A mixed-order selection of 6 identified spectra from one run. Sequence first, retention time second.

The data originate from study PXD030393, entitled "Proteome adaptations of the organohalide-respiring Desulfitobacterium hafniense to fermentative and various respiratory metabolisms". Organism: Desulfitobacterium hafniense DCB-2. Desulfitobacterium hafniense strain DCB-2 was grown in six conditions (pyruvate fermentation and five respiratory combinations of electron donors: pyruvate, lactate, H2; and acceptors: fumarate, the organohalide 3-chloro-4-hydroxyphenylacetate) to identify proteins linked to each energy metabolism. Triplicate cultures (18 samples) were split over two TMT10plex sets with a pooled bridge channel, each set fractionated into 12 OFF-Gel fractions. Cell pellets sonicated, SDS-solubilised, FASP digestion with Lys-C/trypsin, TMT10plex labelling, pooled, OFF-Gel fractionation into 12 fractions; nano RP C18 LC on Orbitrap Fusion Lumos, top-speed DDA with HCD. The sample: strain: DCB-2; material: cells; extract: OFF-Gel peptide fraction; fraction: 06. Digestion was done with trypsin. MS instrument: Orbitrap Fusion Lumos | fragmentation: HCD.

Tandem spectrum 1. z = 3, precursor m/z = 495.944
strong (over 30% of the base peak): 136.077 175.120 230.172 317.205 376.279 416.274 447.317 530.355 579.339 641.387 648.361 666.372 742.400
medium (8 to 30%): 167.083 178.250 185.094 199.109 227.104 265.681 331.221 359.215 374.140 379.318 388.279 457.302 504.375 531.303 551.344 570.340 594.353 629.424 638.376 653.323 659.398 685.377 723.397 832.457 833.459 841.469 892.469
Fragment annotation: Imm-Y (136.077), internal SP-18 (167.083), internal SP (185.094), internal PE-28 (199.109), internal PE (227.104), cleaved tag (230.172), b1 (317.205), internal PEM[+15.9949] (374.140), y1 (376.279), a2 (388.279), b2 (416.274), y2 (447.317), y3-64 (530.355), a3 (551.344), b3 (579.339), y3 (594.353), a4 (638.376), b4-18 (648.361), y4-64 (659.398), b4 (666.372), y4 (723.397), b6 (892.469)
Likeliest peptide: [+229.1629]-SVYSPEM[+15.9949]AK[+229.1629]
Estimated probability: 99%
Runners-up: none close
Recorded at 65.3 min

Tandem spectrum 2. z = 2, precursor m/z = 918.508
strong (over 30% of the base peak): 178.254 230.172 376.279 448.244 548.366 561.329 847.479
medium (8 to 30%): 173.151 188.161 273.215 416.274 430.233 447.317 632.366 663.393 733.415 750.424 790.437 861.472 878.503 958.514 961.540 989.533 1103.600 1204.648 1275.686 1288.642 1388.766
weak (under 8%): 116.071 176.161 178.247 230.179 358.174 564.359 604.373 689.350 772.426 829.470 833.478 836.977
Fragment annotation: cleaved tag (230.172), internal TGAQ (358.174), y1 (376.279), y2 (447.317), b1 (448.244), y3 (548.366), b2 (561.329), a3 (604.373), b3 (632.366), y4 (663.393), b4 (733.415), y5 (750.424), b5-18 (772.426), b5 (790.437), y6-18 (829.470), a6 (833.478), y6 (847.479), b6 (861.472), y7-17 (958.514), a7 (961.540), b7 (989.533), y9 (1103.600), y10 (1204.648), y11 (1275.686), b10 (1288.642), y12 (1388.766)
Likeliest peptide: [+229.1629]-W[+31.9898]LATGAQPSDTAK[+229.1629]
Estimated probability: 90%
Runners-up: none close
Recorded at 69.7 min

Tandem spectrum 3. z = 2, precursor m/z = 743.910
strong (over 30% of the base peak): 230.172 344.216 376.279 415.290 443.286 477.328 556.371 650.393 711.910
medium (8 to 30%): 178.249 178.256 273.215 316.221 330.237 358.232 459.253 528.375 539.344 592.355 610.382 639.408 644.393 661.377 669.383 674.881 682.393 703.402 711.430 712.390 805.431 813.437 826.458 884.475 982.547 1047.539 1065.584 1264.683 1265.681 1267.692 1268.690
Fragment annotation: cleaved tag (230.172), a1 (330.237), b1 (358.232), y1 (376.279), y2 (539.344), y3 (610.382), y4 (711.430), p-64^2 (711.910), b5-64 (712.390), b6-64 (813.437), y5 (826.458), b7-64 (884.475), y7 (982.547), b8-64 (1047.539), y8-64 (1065.584)
Likeliest peptide: [+229.1629]-QM[+15.9949]GVDTAYK[+229.1629]
Estimated probability: 99%
Runners-up: none close
Recorded at 61.0 min

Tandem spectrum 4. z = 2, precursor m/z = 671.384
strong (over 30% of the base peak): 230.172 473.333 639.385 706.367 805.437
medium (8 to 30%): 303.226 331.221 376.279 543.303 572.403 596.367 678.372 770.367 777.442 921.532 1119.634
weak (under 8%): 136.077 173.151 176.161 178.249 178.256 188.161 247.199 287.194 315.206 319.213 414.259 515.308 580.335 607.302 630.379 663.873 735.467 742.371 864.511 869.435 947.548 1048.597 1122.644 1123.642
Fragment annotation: Imm-Y (136.077), cleaved tag (230.172), a1 (303.226), b1 (331.221), y1 (376.279), b2-64 (414.259), y2 (473.333), b3-64 (543.303), y3 (572.403), b3 (607.302), p-64^2 (639.385), b4-64 (706.367), y4 (735.467), a4 (742.371), b4 (770.367), b5-64 (805.437), y5 (864.511), b5 (869.435), y6-64 (947.548)
Likeliest peptide: [+229.1629]-TM[+15.9949]EYVPK[+229.1629]
Estimated probability: 99%
Runners-up: none close
Recorded at 65.9 min

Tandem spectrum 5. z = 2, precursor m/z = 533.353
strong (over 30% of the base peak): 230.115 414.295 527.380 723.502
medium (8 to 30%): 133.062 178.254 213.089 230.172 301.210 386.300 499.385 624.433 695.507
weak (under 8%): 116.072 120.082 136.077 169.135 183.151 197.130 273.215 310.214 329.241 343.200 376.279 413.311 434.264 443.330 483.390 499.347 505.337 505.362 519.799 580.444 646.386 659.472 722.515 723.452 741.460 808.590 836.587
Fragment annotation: y1 (133.062), internal PV-28 (169.135), internal PV (197.130), y2-17 (213.089), y2 (230.115), cleaved tag (230.172), a1 (273.215), b1 (301.210), internal LPV (310.214), y3 (343.200), a2 (386.300), b2 (414.295), a3 (499.385), b3 (527.380), b4 (624.433), a5 (695.507), b5 (723.502), a6 (808.590), b6 (836.587)
Likeliest peptide: [+229.1629]-ALLPVIPN
Estimated probability: 99%
Runners-up: none close
Recorded at 113.0 min

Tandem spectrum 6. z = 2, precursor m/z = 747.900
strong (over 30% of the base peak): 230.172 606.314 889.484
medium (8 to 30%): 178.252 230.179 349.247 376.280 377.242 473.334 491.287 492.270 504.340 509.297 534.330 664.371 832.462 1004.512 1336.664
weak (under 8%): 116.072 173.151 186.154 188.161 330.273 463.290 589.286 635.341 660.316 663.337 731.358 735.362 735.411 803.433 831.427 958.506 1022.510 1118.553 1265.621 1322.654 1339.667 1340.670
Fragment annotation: cleaved tag (230.172), a1 (349.247), y1 (376.280), b1 (377.242), a2 (463.290), b2 (491.287), y2 (504.340), b3-17 (589.286), b3 (606.314), a4 (635.341), b4 (663.337), y3 (664.371), y4 (735.411), a6 (803.433), b6 (831.427), y5 (832.462), y6 (889.484), y7 (1004.512), y8 (1118.553)
Likeliest peptide: [+229.1629]-FNN[+0.9840]GPAC[+57.0215]QK[+229.1629]
Estimated probability: 99%
Runners-up: none close
Recorded at 65.6 min